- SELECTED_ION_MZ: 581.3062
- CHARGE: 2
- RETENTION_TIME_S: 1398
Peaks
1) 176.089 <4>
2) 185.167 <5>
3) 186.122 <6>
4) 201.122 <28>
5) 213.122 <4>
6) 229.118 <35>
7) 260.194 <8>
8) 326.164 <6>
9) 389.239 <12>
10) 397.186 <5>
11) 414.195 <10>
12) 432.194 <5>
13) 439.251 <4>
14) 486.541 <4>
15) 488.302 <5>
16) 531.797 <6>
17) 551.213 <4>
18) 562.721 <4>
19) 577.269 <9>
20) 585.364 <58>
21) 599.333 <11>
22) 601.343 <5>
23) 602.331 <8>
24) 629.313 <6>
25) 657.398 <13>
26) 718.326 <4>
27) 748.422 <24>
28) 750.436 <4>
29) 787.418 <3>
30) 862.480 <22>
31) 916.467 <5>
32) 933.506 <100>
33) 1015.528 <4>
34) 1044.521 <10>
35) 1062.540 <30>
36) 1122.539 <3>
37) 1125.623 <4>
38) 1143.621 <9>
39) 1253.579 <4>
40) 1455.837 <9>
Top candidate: VEANYPVELK - 99%
Modifications: none
Calculated mass: 1160.6077 Da
Precursor error: -8.5 ppm
Cleavages seen: 9 of 9
Neutral mass: 1160.598 Da
Order not shown by the fragments: none
Labelled peaks:
mz,ion
933.506,y8
585.364,y5
229.118,b2
1062.540,y9
201.122,a2
748.422,y6
862.480,y7
389.239,y3
414.195,b4
1044.521,y9-H2O
577.269,b5
260.194,y2
531.797,y9^2
397.186,b4-NH3
488.302,y4
916.467,y8-NH3
439.251,internal PVEL
1015.528,b9

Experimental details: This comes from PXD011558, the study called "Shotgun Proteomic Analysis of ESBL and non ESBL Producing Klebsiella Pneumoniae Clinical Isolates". Sample: Klebsiella pneumoniae subsp. pneumoniae KP5-1. Enzyme used for proteolysis: trypsin. MS used: TripleTOF 5600.